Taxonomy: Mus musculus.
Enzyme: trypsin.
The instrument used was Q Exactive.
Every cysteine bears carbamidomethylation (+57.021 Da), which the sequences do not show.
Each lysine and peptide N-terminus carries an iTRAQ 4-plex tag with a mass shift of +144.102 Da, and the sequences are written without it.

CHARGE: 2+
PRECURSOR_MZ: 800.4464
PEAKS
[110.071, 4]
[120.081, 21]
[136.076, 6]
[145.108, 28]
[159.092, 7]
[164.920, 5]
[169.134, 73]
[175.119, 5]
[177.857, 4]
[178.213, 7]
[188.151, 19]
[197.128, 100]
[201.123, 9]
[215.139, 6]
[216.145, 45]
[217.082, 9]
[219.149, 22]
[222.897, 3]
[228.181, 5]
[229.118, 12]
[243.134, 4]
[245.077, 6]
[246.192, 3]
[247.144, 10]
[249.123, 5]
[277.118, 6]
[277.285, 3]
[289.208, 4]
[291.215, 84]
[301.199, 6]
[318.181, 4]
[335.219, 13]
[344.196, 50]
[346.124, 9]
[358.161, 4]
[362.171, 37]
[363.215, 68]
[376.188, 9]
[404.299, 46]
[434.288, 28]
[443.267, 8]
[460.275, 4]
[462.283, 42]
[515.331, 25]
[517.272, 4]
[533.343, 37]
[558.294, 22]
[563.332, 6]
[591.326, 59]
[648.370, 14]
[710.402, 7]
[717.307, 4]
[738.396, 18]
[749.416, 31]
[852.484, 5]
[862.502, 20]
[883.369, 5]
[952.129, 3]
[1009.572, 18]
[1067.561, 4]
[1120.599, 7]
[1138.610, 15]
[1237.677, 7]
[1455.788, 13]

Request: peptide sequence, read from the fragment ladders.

The neutral mass calculated from the precursor m/z 800.4464 and charge 2+ is 1598.878 Da.

y ladder from the C-terminus, baseline water + proton = 19.018:
y1 291.215: +272.197 = K(+144.10)
y2 404.299: +113.084 = L/I
y3 533.343: +129.044 = E
y4 648.370: +115.027 = D
y5 749.416: +101.046 = T
y6 862.502: +113.086 = L/I
y7 1009.572: +147.070 = F
y8 1138.610: +129.038 = E
y9 1237.677: +99.067 = V
From the last y ion to the intact peptide (MH+): 362.21 = a gap, perhaps A + F, after taking off the terminal +144.10

For the b series, read from the N-terminus and start from a proton (1.007):
b1 216.145: +215.138 = A with the terminal +144.10
b2 363.215: +147.070 = F
b3 462.283: +99.068 = V
b4 591.326: +129.043 = E
b5 738.396: +147.070 = F
b 1067.561: +329.165 = an unassigned stretch
Gap from the last b ion to MH+ - H2O: 514.31 = an unassigned stretch

The match is AFVEFLTDEIK (calculated mass 1598.880 Da). The steps do not tell L from I, so the letters chosen there are not shown by the ladders.

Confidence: 0.99
Matched peaks:
120.08	immonium F
145.11	intact tag
188.15	a1+
197.13	int LT-H2O
201.12	int VE-CO
215.14	int LT
216.15	b1+
217.08	int TD
219.15	int FV-CO
229.12	int VE
243.13	int EI
245.08	int DE
247.14	int FV
249.12	int EF-CO
277.12	int EF
291.22	y1+
335.22	a2+
346.12	int TDE
358.16	int DEI
363.22	b2+
376.19	int FVE
404.30	y2+
434.29	a3+
462.28	b3+
515.33	y3-H2O+
533.34	y3+
563.33	a4+
591.33	b4+
648.37	y4+
710.40	a5+
738.40	b5+
749.42	y5+
862.50	y6+
1009.57	y7+
1067.56	b8+
1120.60	y8-H2O+
1138.61	y8+
1237.68	y9+